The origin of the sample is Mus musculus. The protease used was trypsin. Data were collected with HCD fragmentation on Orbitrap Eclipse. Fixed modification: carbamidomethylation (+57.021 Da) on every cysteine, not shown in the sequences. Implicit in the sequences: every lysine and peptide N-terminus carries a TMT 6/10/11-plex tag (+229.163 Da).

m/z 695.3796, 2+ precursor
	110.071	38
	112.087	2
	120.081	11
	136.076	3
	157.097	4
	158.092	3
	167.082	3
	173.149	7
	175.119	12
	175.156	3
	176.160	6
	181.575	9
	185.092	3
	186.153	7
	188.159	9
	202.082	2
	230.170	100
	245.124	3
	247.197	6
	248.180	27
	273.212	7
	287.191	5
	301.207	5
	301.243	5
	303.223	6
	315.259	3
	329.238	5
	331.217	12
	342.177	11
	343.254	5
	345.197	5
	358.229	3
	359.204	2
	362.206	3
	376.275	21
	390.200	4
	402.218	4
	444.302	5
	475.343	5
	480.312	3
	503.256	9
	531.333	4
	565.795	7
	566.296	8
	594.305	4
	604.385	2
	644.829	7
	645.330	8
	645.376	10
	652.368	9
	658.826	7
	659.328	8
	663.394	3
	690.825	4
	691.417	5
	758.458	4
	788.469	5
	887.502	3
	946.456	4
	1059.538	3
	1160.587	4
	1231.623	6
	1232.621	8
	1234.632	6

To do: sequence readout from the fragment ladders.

The neutral mass calculated from the precursor m/z 695.3796 and charge 2+ is 1388.745 Da.

y series, read from the C-terminus, starting from water plus a proton (19.018):
y1 175.119: +156.101 = R
y3 359.204: +184.085 = a gap that may be P + S (this step gives no order)
y5 503.256: +144.052 = a gap that may be G + S (this step gives no order)
y? 946.456: +443.200 = an unassigned stretch
y? 1059.538: +113.082 = L/I
The last y ion falls 330.21 short of MH+, which corresponds to T with the terminal +229.16

b ions: N-terminus first, starting mass one proton (1.007):
b1 331.217: +330.210 = T with the terminal +229.16
b2 444.302: +113.085 = L/I
b3 531.333: +87.031 = S
b4 645.376: +114.043 = N
b5 758.458: +113.082 = L/I
b6 887.502: +129.044 = E

These singly charged ions give only part of the sequence: TLSNLE[144.052][184.085]R. Each L may be isoleucine.

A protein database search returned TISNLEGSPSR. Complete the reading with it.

- GS: calculated 144.053, observed 144.052
- PS: calculated 184.085, observed 184.085
Peptide mass: 1388.746 Da (calculated).

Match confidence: almost certain
Ion assignments:
112.087: immonium R-NH3
158.092: y1-NH3
175.119: y1
230.170: cleaved tag
245.124: y2-NH3
303.223: a1
331.217: b1
342.177: y3-NH3
359.204: y3
444.302: b2
503.256: y5
531.333: b3
645.376: b4
758.458: b5
887.502: b6
946.456: y9
1059.538: y10